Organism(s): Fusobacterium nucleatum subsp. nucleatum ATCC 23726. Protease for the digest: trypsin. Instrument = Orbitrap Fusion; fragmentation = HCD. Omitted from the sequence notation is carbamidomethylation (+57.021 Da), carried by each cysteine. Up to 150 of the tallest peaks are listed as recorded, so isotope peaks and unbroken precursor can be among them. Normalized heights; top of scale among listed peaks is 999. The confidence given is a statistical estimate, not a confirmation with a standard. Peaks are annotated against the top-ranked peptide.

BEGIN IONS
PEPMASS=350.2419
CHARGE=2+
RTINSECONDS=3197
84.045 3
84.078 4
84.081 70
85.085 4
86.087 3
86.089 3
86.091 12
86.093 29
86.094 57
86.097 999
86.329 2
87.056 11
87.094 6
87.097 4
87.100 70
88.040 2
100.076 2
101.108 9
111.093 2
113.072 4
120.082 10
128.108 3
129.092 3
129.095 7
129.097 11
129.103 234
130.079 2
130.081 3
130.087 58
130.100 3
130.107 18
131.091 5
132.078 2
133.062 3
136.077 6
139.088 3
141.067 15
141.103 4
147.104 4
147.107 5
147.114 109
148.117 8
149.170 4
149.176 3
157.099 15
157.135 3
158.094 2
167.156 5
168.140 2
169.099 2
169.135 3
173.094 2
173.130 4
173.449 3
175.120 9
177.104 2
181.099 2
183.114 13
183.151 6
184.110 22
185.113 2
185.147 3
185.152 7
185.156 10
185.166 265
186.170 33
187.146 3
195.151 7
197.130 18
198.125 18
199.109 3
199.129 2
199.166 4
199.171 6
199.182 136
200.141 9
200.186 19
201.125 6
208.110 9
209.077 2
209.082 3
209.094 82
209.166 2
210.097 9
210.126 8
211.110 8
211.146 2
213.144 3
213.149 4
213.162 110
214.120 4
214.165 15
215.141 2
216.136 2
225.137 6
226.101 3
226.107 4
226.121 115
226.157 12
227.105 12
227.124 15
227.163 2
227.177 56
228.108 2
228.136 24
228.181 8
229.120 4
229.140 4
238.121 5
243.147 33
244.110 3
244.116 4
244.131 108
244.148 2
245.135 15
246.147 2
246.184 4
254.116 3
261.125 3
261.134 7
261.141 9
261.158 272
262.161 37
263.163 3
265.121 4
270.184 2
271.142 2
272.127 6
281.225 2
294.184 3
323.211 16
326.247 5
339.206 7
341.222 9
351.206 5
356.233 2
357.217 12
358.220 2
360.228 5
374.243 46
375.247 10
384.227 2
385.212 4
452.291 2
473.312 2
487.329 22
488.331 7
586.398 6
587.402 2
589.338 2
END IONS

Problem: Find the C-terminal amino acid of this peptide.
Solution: K = lysine.

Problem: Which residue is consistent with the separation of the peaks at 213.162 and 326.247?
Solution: Measured gap 113.085 versus residue mass 113.084: a match to leucine or isoleucine (L/I).

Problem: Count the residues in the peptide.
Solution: 7 amino acid residues.

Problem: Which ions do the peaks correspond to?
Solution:
84.081: immonium K-NH3
85.085: immonium K-NH3 iso1
86.097: immonium L/I
101.108: immonium K
129.103: y1-H2O+
130.087: y1-NH3+
131.091: y1-NH3+ iso1
147.114: y1+
148.117: y1+ iso1
185.166: a2+
186.170: a2+ iso1
195.151: b2-H2O+
199.182: internal IL-CO
200.186: internal IL-CO iso1
213.162: b2+
214.165: b2+ iso1
227.177: internal IL
228.136: internal IGG
228.181: internal IL iso1
229.140: internal IGG iso1
243.147: y3-H2O+
244.131: y3-NH3+
245.135: y3-NH3+ iso1
261.158: y3+
262.161: y3+ iso1
263.163: y3+ iso2
326.247: b3+
341.222: internal LIGG
356.233: y4-H2O+
357.217: y4-NH3+
358.220: y4-NH3+ iso1
374.243: y4+
375.247: y4+ iso1
487.329: y5+
488.331: y5+ iso1

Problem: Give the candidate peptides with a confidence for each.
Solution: VILIGGK [fairly high, 95%]